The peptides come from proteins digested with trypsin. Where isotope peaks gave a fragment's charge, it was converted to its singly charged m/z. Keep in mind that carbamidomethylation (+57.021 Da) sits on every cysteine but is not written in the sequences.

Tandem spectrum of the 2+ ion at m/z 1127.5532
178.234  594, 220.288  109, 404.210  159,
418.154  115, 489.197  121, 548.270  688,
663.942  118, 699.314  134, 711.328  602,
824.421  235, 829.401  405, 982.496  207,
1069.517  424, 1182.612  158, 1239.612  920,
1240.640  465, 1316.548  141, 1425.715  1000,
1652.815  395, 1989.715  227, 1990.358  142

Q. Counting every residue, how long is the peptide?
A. The peptide has 22 residues.

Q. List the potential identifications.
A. SENSALNLWGLSSALYGSGEAK 99%

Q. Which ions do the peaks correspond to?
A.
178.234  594 unassigned, 220.288  109 unassigned, 404.210  159 y4,
418.154  115 b4, 489.197  121 b5, 548.270  688 y6,
663.942  118 unassigned, 699.314  134 unassigned, 711.328  602 y7,
824.421  235 y8, 829.401  405 b8, 982.496  207 y10,
1069.517  424 y11, 1182.612  158 y12, 1239.612  920 y13,
1240.640  465 unassigned, 1316.548  141 unassigned, 1425.715  1000 y14,
1652.815  395 y16, 1989.715  227 unassigned, 1990.358  142 unassigned

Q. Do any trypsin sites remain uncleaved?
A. Count: 0.

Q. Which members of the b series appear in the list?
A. b4, b5 and b8.

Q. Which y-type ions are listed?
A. y4, y6, y7, y8, y10, y11, y12, y13, y14 and y16.

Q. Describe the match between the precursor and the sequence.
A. The error is +0.2 ppm, given a calculated m/z of 1127.5529.